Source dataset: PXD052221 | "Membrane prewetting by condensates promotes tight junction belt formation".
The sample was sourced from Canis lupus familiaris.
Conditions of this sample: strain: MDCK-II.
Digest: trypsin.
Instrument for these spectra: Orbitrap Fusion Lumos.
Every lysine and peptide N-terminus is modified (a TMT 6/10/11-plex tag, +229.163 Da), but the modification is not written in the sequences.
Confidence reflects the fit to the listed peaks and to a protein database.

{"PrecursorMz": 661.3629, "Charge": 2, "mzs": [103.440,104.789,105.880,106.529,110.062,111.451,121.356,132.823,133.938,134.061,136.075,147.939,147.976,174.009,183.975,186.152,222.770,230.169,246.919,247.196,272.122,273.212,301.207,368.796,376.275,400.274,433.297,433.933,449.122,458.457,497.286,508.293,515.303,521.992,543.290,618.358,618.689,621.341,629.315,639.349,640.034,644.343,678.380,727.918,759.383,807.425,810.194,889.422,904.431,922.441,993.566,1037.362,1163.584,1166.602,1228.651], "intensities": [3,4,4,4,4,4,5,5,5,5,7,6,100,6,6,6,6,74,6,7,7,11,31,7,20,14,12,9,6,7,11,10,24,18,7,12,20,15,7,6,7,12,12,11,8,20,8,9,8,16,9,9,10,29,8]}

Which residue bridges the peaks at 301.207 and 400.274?
Delta = 99.067; match: valine (V) (residue mass 99.068).

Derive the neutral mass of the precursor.
Applying (m/z − 1.00728) × 2 yields 1320.711 Da.

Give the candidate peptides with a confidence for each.
AVDEMNGK (99%)

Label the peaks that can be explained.
230.17  whole tag
301.21  b1
515.30  b3
807.43  y5
376.28  y1
922.44  y6
400.27  b2
644.34  b4
678.38  y4
433.30  y2
497.29  b3-H2O
273.21  a1
889.42  b6
904.43  y6-H2O

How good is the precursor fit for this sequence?
With a calculated m/z of 661.3629, the error comes to -0.1 ppm.

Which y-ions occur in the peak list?
y1, y2, y4, y5 and y6.

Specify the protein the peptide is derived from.
Poly(A) binding protein cytoplasmic 1 (A0A8C0NTE6), residues 521 to 528 (other genes whose proteins hold it: 8).